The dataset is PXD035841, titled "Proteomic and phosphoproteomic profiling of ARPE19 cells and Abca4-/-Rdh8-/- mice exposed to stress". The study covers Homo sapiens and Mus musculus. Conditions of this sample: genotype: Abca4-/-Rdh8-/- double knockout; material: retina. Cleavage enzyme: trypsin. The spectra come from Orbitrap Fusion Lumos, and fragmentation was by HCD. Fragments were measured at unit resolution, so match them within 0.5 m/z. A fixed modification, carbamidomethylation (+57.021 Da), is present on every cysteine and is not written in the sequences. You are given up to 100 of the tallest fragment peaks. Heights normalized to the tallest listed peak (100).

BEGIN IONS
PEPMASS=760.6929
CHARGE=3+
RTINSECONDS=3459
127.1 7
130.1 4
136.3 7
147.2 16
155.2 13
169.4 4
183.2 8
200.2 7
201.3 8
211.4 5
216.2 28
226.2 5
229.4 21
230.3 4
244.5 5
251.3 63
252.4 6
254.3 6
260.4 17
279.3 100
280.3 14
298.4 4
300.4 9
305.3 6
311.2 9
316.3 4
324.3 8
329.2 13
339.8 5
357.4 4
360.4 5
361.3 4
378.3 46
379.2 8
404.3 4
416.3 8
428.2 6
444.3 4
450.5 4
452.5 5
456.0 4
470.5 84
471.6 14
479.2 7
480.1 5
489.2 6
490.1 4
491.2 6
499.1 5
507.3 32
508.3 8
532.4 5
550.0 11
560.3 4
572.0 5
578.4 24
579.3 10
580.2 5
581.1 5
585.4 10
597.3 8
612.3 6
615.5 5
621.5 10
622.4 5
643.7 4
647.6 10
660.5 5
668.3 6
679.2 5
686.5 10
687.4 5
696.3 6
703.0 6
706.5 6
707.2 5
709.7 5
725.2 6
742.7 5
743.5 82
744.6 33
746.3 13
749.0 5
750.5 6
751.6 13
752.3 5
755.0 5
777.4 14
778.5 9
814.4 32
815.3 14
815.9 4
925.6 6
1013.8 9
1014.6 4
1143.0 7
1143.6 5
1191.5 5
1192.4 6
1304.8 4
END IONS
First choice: RSKSQ(+0.98)DADSPGSSGAPENLTFK, 35% / RSKSQDADSPGSSGAPENLTFK isolated at M+1, 10% / none of these, 55%
The extra dalton could be deamidation or an isotope peak.
Peak labels (first sequence): 147.2: y1, 216.2: a2, 226.2: b2-H2O, 696.3: y14^2, 746.3: a7, 751.6: y6